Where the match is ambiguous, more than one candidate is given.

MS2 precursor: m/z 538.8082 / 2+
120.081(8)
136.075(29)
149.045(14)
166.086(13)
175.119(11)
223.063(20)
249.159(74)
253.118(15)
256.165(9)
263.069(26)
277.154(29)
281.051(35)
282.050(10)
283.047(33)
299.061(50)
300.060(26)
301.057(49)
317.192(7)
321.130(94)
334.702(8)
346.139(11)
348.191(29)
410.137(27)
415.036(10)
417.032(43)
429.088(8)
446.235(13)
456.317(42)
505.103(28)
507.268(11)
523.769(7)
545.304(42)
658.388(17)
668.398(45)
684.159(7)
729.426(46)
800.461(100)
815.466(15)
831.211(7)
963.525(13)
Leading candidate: LYAALVEAAR - 0.99
Calculated mass: 1075.6026 Da; Intensity explained: 39%; Bond coverage: 8 of 9; Source protein: DAAF9 N-terminal domain-containing protein (CHLRE_11g467556v5, A0A2K3D7A4); Protein positions: 397-406; Species: Chlamydomonas reinhardtii
Identified fragments:
120.081(8) unknown
136.075(29) imm Y
149.045(14) unknown
166.086(13) unknown
175.119(11) y1
223.063(20) unknown
249.159(74) a2
253.118(15) unknown
256.165(9) int. AAL
263.069(26) unknown
277.154(29) b2
281.051(35) unknown
282.050(10) unknown
283.047(33) unknown
299.061(50) unknown
300.060(26) unknown
301.057(49) unknown
317.192(7) y3
321.130(94) unknown
334.702(8) unknown
346.139(11) unknown
348.191(29) b3
410.137(27) unknown
415.036(10) unknown
417.032(43) unknown
429.088(8) unknown
446.235(13) y4
456.317(42) unknown
505.103(28) unknown
507.268(11) unknown
523.769(7) unknown
545.304(42) y5
658.388(17) y6
668.398(45) unknown
684.159(7) unknown
729.426(46) y7
800.461(100) y8
815.466(15) unknown
831.211(7) unknown
963.525(13) y9

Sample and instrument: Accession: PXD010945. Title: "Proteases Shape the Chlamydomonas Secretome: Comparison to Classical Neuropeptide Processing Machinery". The sample material stems from Chlamydomonas reinhardtii. Recorded for this sample: material: soluble secretome of mating gametes; extract: SDS-PAGE gel slice, tryptic digest. The protease here was trypsin. Mass spectrometer used: Orbitrap Fusion.